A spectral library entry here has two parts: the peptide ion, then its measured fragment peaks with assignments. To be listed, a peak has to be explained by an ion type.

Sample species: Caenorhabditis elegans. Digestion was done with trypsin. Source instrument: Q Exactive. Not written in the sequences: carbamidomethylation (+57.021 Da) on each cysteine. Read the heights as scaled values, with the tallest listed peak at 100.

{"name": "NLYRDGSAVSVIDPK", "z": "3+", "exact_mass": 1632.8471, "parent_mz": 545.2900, "masses": [129.102, 136.076, 147.113, 200.139, 226.155, 244.165, 472.277, 571.344, 658.378, 662.326, 789.361, 877.419], "heights": [45, 36, 18, 32, 13, 100, 10, 6, 40, 4, 5, 28], "ion": ["y1-H2O", "Y immonium", "y1", "a2", "y2-H2O", "y2", "y4", "y5", "y6", "b5", "b7-NH3", "b8"]}
Match probability: 0.99

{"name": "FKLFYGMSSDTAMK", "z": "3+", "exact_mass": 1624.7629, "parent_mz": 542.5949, "masses": [120.081, 129.102, 136.076, 147.113, 278.153, 349.189, 450.239, 565.267, 652.298, 739.324, 756.404, 887.461, 927.392], "heights": [64, 83, 100, 33, 23, 9, 15, 16, 32, 69, 30, 6, 8], "ion": ["F immonium", "y1-H2O", "Y immonium", "y1", "y2", "y3", "y4", "y5", "y6", "y7", "b6", "b7", "y9"]}
Match probability: 0.98

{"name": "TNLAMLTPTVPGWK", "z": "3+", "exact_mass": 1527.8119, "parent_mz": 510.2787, "masses": [159.091, 216.097, 329.180, 333.193, 341.158, 390.212, 392.719, 400.216, 487.266, 531.256, 586.325, 644.331, 687.385, 784.437], "heights": [22, 19, 8, 8, 8, 8, 24, 18, 100, 5, 9, 8, 10, 37], "ion": ["W immonium", "b2", "b3", "y2", "int. PGW", "y3", "y7++", "b4", "y4", "b5", "y5", "b6", "y6", "y7"]}
Match probability: 0.99